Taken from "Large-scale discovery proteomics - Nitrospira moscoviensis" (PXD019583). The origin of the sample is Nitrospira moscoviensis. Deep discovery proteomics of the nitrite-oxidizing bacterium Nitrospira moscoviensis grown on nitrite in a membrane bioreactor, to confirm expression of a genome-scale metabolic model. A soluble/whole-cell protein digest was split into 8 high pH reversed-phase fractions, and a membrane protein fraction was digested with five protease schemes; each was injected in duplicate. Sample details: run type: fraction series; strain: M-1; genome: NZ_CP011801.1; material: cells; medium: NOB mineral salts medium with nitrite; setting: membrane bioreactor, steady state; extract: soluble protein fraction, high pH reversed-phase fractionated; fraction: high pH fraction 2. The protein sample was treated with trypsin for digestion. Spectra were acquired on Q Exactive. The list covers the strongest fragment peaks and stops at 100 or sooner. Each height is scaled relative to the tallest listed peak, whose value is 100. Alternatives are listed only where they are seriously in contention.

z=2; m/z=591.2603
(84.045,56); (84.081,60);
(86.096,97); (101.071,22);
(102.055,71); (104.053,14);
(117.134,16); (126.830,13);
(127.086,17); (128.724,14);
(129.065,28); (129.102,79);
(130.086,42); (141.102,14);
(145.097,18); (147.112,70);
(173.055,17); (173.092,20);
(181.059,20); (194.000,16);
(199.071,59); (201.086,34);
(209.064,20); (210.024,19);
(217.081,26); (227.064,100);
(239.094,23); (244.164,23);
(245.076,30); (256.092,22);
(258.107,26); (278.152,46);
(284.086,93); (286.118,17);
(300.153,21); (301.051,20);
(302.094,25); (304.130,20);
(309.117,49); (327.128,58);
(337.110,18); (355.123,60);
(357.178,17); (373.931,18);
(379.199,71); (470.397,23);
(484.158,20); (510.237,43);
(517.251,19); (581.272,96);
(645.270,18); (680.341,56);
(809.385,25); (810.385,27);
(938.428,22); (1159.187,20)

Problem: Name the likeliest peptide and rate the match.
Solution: EDGAEVAMTMK
Match confidence: near certain, 99%

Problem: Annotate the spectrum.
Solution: 84.045 imm E-H2O; 84.081 imm K-NH3; 101.071 internal GA-CO; 102.055 a1; 104.053 imm M; 129.065 internal GA; 129.102 y1-H2O; 130.086 y1-NH3; 147.112 y1; 173.055 internal DG; 173.092 internal AE-CO; 201.086 internal AE; 217.081 a2; 227.064 b2-H2O; 245.076 b2; 258.107 internal GAE; 278.152 y2; 284.086 b3-H2O; 286.118 internal AMT-H2O; 300.153 internal AEV; 302.094 b3; 304.130 internal AMT; 355.123 b4-H2O; 379.199 y3; 510.237 y4; 581.272 y5; 680.341 y6; 809.385 y7

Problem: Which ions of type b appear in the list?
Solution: b2 and b3.

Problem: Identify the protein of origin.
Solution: 3-oxoacyl-[acyl-carrier-protein] synthase 2 (fabF, A0A0K2GCE9), residues 279 to 289.

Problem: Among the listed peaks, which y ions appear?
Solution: y1, y2, y3, y4, y5, y6 and y7.

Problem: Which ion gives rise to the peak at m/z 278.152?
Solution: The ion at m/z 278.152 is y2, corresponding to the last 2 residues (MK), charge 1+.